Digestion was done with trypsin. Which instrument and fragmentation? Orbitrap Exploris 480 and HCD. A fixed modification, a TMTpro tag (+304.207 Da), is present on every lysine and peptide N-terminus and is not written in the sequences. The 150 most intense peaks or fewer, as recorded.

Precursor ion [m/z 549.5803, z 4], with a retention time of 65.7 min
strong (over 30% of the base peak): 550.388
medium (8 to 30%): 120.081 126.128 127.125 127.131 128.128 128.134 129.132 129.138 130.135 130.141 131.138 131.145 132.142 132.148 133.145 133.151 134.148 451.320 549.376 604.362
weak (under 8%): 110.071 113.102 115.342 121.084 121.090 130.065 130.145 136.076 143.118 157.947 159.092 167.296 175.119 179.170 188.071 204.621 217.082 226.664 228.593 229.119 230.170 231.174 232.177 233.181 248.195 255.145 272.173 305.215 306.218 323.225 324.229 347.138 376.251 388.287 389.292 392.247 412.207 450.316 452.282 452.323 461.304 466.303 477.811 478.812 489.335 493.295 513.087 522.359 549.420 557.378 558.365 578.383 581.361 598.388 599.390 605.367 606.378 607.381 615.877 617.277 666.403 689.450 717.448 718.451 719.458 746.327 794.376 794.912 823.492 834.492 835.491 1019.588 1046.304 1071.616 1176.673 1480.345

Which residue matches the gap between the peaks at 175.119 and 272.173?
The gap amounts to 97.054; the matching residue is proline (P) at residue mass 97.053.

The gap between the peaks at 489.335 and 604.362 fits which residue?
The difference is 115.027, which corresponds to aspartate (D), residue mass 115.027.

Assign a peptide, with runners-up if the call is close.
AIDLFTDAIKLNPR - firm, 99%

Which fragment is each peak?
175.119 is y1 | 272.173 is y2 | 466.303 is y5^2+ | 558.365 is y7^2+ | 615.877 is y8^2+ | 666.403 is y9^2+ | 376.251 is b1 | 489.335 is b2 | 604.362 is b3 | 717.448 is b4 | 255.145 is y2-17 | 689.450 is a4 | 120.081 is immonium F | 305.215 is intact tag | 126.128 is reporter ion | 127.125 is reporter ion | 127.131 is reporter ion | 128.128 is reporter ion | 128.134 is reporter ion | 129.132 is reporter ion | 129.138 is reporter ion | 130.135 is reporter ion | 130.141 is reporter ion | 130.145 is reporter ion | 131.138 is reporter ion | 131.145 is reporter ion | 132.142 is reporter ion | 132.148 is reporter ion | 133.145 is reporter ion | 133.151 is reporter ion | 134.148 is reporter ion | 121.084 is immonium F 13C | 306.218 is intact tag 13C | 605.367 is b3 13C | 718.451 is b4 13C | 719.458 is b4 13C2

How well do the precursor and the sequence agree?
Computed m/z 549.5815, giving -2.3 ppm error.

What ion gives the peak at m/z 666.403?
The annotation at m/z 666.403 is y9^2+, which stands for the last 9 residues (TDAIKLNPR), charge 2+.

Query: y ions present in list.
y1, y2, y5, y7, y8 and y9.

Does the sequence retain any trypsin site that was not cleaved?
1 in total, after K10.